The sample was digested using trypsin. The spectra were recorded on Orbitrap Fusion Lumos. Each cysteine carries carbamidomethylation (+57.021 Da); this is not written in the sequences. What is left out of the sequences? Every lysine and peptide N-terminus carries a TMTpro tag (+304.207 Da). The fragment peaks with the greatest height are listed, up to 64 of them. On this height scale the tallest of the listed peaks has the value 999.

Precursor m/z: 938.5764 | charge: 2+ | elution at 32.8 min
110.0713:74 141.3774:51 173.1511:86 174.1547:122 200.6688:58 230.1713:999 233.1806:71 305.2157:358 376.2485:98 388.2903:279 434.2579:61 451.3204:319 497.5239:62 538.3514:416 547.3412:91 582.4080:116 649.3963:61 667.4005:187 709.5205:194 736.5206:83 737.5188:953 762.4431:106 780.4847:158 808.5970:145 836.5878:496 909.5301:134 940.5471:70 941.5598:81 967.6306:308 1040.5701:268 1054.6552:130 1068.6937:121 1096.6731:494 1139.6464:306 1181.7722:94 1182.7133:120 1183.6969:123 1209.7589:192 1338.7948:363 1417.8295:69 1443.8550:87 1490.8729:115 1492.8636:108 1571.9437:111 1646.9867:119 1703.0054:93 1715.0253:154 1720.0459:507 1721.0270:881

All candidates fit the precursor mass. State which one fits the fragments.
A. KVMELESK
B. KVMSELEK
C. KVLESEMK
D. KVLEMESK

KVMELESK, labeled A. Matched b and y ion counts: 13 for A, 9 for B, 5 for C and 9 for D.

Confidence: 99%
Ion assignments:
b1: 737.52
b2: 836.59
b4: 1096.67
y2: 538.35
b6: 1338.79
intact tag: 305.22
y1: 451.32
b3: 967.63
y7: 1139.65
y6: 1040.57
a1: 709.52
b5: 1209.76
y3: 667.40
y4: 780.48
a2: 808.60
y5: 909.53
y3-H2O: 649.40